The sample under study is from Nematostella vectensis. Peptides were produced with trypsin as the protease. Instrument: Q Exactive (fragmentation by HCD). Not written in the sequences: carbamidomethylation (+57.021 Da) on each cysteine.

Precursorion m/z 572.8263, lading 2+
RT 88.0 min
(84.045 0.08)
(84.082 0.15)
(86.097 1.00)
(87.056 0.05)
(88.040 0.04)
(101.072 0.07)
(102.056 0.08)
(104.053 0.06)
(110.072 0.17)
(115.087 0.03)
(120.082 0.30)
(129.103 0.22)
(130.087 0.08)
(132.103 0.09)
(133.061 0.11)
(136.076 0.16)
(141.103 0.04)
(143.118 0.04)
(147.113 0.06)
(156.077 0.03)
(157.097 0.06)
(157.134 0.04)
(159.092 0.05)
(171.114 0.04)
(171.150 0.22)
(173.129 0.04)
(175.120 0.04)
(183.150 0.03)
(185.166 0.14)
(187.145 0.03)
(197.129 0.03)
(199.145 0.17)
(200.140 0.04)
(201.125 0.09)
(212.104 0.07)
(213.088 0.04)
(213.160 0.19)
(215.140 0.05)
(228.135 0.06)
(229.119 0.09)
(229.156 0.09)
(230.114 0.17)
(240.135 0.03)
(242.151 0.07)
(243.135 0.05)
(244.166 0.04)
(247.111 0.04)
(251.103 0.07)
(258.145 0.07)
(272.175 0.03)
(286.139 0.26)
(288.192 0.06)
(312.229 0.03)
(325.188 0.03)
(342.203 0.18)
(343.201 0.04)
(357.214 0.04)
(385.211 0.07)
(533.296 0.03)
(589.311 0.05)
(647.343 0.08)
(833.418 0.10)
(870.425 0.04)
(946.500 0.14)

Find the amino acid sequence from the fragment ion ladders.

Neutral precursor mass: 1143.638 Da, from m/z 572.8263 at charge 2+.

The y ladder begins at 19.018 (water plus a proton) and is read from the C-terminus:
y1 147.113: +128.095 = K
y 533.296: +386.183 = unidentified residues
y 647.343: +114.047 = N
y 833.418: +186.075 = W
y 946.500: +113.082 = L/I
Subtract the last y ion from the whole peptide (MH+): 198.15 = a gap consistent with V + V

b ladder, starting at 1.007 for a proton, read from the N-terminus:
b2 199.145: +198.138 = a gap consistent with V + V
b3 312.229: +113.084 = L/I

These singly charged ions give only part of the sequence: [198.138 Da]LWN[386.183 Da]K. Each L may be isoleucine.

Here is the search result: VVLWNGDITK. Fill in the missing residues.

Gap 198.138 -> VV (198.137)
Gap 386.183 -> GDIT (386.180)
Whole peptide: calculated 1143.629 Da, measured 1143.638.

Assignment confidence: 0.99
Annotated peaks: [(86.097, "L/I immonium"), (286.139, "internal-GDI"), (129.103, "y1-H2O"), (171.150, "a2"), (199.145, "b2"), (84.082, "K-NH3 immonium"), (946.500, "y8"), (833.418, "y7"), (647.343, "y6"), (130.087, "y1-NH3"), (258.145, "y5-H2O++"), (147.113, "y1"), (87.056, "N immonium"), (159.092, "W immonium"), (88.040, "D immonium"), (312.229, "b3"), (533.296, "y5")]